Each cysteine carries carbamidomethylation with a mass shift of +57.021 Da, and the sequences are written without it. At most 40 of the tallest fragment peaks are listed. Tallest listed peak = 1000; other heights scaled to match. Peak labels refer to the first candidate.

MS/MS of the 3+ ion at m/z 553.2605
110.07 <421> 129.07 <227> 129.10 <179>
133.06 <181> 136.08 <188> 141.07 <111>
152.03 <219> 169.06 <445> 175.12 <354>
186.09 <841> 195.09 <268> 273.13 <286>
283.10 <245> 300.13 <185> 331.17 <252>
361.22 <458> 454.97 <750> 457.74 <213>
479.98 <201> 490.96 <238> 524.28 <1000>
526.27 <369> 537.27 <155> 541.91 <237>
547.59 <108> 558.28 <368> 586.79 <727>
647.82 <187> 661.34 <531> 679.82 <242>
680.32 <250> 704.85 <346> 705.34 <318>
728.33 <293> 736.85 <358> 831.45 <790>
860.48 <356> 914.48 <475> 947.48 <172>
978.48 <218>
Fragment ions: [(175.12, "y1 +R"), (361.22, "y3 +SV"), (524.28, "y4 +Y"), (661.34, "y5 +H"), (331.17, "y5²⁺"), (831.45, "y7 +GL"), (978.48, "y8 +M[Oxidation]"), (558.28, "y9²⁺ +H"), (586.79, "y10²⁺ +G"), (679.82, "y11²⁺ +W"), (736.85, "y12²⁺ +N"), (186.09, "b2 +GQ"), (300.13, "b3 +N"), (914.48, "y8-CH4SO"), (526.27, "y9-CH4SO²⁺"), (647.82, "y11-CH4SO²⁺"), (728.33, "y12-NH3²⁺"), (169.06, "b2-NH3"), (283.10, "b3-NH3"), (547.59, "precursor-NH3³⁺"), (195.09, "internal-GH"), (110.07, "immonium H"), (136.08, "immonium Y"), (680.32, "y11²⁺ M+1")]
Candidate peptides:
1) GQNWGHM[Oxidation]GLHYSVR: 99%
Molecular formula: C72H104N24O20S; Precursor error: +1.0 ppm; Source protein: XK-related protein 2 (XKRX, Q6PP77); Protein's organism: Homo sapiens; Residues whose order the peaks leave open: G1-Q2, G8-L9, S12-V13

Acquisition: The sample was sourced from Homo sapiens. Cleaved with trypsin. MS/MS fragmentation: HCD.